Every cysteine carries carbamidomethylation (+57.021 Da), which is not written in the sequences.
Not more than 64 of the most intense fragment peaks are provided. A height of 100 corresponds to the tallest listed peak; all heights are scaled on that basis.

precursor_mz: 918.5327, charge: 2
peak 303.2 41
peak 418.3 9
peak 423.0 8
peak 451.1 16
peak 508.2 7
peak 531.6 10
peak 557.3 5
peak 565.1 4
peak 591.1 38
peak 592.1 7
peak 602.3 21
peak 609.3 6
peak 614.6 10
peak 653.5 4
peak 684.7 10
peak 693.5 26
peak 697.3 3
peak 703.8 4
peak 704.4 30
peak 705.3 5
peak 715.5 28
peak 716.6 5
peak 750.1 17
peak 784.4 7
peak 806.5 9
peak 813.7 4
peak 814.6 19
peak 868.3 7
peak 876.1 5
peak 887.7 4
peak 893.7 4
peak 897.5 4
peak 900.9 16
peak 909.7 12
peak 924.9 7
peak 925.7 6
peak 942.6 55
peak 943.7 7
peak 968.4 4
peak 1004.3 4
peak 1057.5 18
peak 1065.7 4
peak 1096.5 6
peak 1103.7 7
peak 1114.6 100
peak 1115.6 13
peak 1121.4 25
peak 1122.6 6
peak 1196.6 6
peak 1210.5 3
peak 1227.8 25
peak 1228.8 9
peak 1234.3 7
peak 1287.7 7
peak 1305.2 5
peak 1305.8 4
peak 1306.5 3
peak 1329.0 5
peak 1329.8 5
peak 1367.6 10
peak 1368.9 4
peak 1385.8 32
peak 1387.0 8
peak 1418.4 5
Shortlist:
* [Gln->pyro-Glu]-QLLIGTIGDQVLALDKR: 0.99
Modifications: cyclisation to pyroglutamate on the N-terminus
Formula: C82H142N22O25
Theoretical neutral mass: 1835.0516 Da
Share of listed intensity explained: 81%
Precursor neutral mass: 1835.051 Da
What each peak is: 1114.6 (y10), 942.6 (y8), 303.2 (y2), 591.1 (b6-18), 1385.8 (y13), 704.4 (b7-18), 715.5 (y6), 693.5 (y13^2+), 1121.4 (b11), 1227.8 (y11), 602.3 (y5), 814.6 (y7), 1057.5 (y9), 750.1 (y14^2+), 451.1 (b4), 1115.6 (y10 iso1), 909.7 (prec-18^2+), 614.6 (y11^2+), 1367.6 (y13-18), 531.6 (y4), 684.7 (y13-18^2+), 806.5 (y15^2+), 1228.8 (y11 iso1), 418.3 (y3), 1387.0 (y13 iso1), 508.2 (b5), 1103.7 (b11-18), 592.1 (b6-18 iso1), 943.7 (y8 iso1), 1287.7 (b13-18), 1096.5 (y10-18), 609.3 (b6), 1122.6 (b11 iso1), 716.6 (y6 iso1), 1305.8 (b13), 697.3 (y6-18)

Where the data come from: The sample was sourced from Oryza sativa. Experimental condition: material: undifferentiated cultured cells; extract: tryptic digest. The proteins had been digested by trypsin. The mass spectrometer was LTQ Orbitrap. Fragment tolerance: 0.5 m/z.